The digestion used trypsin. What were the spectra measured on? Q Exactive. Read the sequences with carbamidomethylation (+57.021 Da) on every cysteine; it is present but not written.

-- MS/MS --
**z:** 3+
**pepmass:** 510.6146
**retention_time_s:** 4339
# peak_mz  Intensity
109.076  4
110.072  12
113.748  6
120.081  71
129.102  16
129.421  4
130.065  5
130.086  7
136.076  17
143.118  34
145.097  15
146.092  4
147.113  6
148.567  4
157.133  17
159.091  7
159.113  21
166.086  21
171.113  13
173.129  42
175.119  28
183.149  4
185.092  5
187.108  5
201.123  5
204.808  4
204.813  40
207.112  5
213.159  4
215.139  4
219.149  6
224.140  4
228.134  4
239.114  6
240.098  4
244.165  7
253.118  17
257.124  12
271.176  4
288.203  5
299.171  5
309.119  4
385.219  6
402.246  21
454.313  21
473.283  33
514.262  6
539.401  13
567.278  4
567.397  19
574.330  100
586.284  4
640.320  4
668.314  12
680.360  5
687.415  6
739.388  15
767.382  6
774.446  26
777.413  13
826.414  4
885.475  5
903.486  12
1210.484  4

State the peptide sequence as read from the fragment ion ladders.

Precursor (3+) at m/z 510.6146: neutral mass 1528.822 Da.

We read the y series from the C-terminus, starting from water plus a proton (19.018):
y1 175.119: +156.101 = R
y2 288.203: +113.084 = L/I
y3 402.246: +114.043 = N
y4 473.283: +71.037 = A
y5 574.330: +101.047 = T
y6 687.415: +113.085 = L/I
y7 774.446: +87.031 = S
y8 903.486: +129.040 = E
Last y ion to whole peptide (MH+): 626.34 = an unassigned stretch

b series, reading in from the N-terminus, initial value a proton (1.007):
b2 171.113: +170.106 = a gap (could be A + V, or G + L/I, in either order)
b3 299.171: +128.058 = Q
b5 514.262: +215.091 = a gap (could be N + T, or Q + S, in either order)

Between the cleavages of b 514.262 and y 903.486, by the precursor mass: 113.09 = L/I

So far the sequence reads [170.106 Da]Q[215.091 Da]LESLTANLR, with masses in place of the unread parts. Mass does not tell L from I, so L stands for either.

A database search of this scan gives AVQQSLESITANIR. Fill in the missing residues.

170.106 Da is AV, whose residues add up to 170.106.
215.091 Da is QS, whose residues add up to 215.091.
Peptide mass: 1528.821 Da (calculated).

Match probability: 99%
Marked peaks:
mz,ion
175.119,y1 +R
288.203,y2 +I
402.246,y3 +N
473.283,y4 +A
574.330,y5 +T
687.415,y6 +I
774.446,y7 +S
903.486,y8 +E
680.360,y12²⁺
171.113,b2 +AV
299.171,b3 +Q
514.262,b5 +QS
385.219,y3-NH3
885.475,y8-H2O
143.118,a2
271.176,a3